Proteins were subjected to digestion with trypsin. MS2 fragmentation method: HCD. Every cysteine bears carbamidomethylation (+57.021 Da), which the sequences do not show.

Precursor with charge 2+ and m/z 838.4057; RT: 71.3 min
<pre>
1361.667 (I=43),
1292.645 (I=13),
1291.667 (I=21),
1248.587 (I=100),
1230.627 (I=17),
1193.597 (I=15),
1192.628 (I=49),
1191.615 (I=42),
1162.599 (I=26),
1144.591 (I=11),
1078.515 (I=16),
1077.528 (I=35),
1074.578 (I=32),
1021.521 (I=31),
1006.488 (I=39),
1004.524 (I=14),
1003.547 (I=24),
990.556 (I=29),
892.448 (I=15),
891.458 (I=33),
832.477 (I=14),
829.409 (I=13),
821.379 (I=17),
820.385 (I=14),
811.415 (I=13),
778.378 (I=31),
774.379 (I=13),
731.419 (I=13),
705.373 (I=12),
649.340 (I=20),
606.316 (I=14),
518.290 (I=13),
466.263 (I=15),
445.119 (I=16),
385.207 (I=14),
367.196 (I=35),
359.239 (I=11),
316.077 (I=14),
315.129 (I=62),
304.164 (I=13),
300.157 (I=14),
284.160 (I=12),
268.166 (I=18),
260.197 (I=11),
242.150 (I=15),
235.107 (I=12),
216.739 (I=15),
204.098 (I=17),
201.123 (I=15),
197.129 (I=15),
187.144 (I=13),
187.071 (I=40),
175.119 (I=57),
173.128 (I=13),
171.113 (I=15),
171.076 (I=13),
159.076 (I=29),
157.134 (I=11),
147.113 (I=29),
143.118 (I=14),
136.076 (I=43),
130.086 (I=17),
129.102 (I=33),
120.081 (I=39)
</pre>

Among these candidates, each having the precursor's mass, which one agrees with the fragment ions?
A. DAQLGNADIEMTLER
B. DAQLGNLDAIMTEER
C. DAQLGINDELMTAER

The answer is A, DAQLGNADIEMTLER.

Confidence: 99%
Fragment matches: 1248.587 [y11]; 315.129 [b3]; 175.119 [y1]; 1361.667 [y12]; 187.071 [b2]; 1006.488 [y8]; 1077.528 [y9]; 891.458 [y7]; 778.378 [y6]; 159.076 [a2]; 649.340 [y5]; 300.157 [ADI internal]; 304.164 [y2]; 518.290 [y4]